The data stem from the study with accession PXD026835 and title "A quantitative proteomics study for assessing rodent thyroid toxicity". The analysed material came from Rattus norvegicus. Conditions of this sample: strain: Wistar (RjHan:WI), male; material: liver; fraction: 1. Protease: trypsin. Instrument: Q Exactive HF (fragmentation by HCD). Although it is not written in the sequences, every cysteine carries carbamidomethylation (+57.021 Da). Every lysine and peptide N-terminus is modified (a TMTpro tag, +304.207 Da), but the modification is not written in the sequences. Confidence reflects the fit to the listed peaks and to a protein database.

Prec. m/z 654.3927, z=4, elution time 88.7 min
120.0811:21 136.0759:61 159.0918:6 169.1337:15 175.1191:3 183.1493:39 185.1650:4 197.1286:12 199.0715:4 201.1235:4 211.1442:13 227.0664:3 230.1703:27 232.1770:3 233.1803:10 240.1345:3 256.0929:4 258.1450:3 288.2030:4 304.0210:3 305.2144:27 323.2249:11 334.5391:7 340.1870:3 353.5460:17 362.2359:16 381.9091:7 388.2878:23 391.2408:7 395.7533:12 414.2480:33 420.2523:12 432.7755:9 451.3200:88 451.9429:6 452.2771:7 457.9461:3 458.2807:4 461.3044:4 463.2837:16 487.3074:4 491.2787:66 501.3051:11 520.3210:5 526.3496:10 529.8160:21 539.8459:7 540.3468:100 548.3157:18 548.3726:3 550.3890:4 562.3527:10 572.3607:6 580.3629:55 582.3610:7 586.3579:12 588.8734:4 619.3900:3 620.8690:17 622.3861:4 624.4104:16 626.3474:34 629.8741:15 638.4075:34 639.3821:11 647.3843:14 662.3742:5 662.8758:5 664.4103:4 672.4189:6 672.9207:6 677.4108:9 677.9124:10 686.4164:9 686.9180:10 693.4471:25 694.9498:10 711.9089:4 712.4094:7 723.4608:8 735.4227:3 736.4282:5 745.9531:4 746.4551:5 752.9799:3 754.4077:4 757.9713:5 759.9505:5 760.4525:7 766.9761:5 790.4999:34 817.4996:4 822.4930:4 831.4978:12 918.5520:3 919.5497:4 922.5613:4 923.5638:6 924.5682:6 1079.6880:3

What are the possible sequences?
GWVKPVIGSEYPLEK
Confidence: very high, 99%
Lower-ranked matches: nothing close

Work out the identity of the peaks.
  451.3200 y1
  580.3629 y2
  693.4471 y3
  790.4999 y4
  395.7533 y4(2+)
  362.2359 b1
  548.3157 b2
  647.3843 b3
  1079.6880 b4
  540.3468 b4(2+)
  588.8734 b5(2+)
  638.4075 b6(2+)
  694.9498 b7(2+)
  723.4608 b8(2+)
  766.9761 b9(2+)
  831.4978 b10(2+)
  562.3527 y2-H2O
  757.9713 b9-H2O(2+)
  822.4930 b10-H2O(2+)
  520.3210 a2
  619.3900 a3
  169.1337 internal PV-CO
  183.1493 internal PL-CO
  197.1286 internal PV
  211.1442 internal PL
  240.1345 internal IGS-H2O
  258.1450 internal IGS
  340.1870 internal PLE
  136.0759 immonium Y
  159.0918 immonium W
  305.2144 intact tag